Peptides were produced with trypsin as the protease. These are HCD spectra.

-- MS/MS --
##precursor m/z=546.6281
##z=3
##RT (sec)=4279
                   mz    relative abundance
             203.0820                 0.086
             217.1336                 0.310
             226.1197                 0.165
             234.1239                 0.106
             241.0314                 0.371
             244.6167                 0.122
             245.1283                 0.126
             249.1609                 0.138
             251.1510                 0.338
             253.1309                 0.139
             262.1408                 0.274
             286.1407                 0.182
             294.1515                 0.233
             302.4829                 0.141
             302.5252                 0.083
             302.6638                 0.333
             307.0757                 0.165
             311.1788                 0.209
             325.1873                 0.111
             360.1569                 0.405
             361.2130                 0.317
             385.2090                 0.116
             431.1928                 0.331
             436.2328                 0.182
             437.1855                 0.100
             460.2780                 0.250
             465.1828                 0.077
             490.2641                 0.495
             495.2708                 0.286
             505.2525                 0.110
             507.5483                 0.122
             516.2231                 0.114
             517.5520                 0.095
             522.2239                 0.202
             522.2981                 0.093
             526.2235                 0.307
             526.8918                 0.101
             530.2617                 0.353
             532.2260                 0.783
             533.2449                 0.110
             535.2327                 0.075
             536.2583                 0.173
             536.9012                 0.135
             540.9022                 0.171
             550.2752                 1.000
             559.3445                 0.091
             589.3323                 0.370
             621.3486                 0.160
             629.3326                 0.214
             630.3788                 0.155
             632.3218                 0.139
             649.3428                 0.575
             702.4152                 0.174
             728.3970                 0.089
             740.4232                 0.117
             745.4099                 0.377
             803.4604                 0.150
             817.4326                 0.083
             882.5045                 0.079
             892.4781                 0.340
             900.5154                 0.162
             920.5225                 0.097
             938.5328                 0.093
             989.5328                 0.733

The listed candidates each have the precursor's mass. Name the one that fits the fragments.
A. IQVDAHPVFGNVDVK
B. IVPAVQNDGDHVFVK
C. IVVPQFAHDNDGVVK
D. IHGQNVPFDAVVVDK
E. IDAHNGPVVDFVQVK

D (IHGQNVPFDAVVVDK).

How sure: near certain
Ions assigned: b5 at 550.2752, y9 at 989.5328, b6 at 649.3428, PFD internal at 360.1569, y7 at 745.4099, PFDAV internal at 530.2617, y8 at 892.4781, b2 at 251.1510, PFDA internal at 431.1928, y3 at 361.2130, y9 2+ at 495.2708, y2 at 262.1408, y4 at 460.2780, PFDAVV internal at 629.3326, DAV internal at 286.1407, b4 at 436.2328, a6 at 621.3486, y6 at 630.3788, b6-NH3 at 632.3218, DAVV internal at 385.2090, b5-NH3 at 533.2449, y5 at 559.3445
Further peaks fit a co-eluting peptide: KVPQVSTPTLVEVSR, charge 3, m/z 547.32; its peaks: y4 at 490.2641, y5 at 589.3323, y6 at 702.4152, y7 at 803.4604, y8 at 900.5154, b9 at 938.5328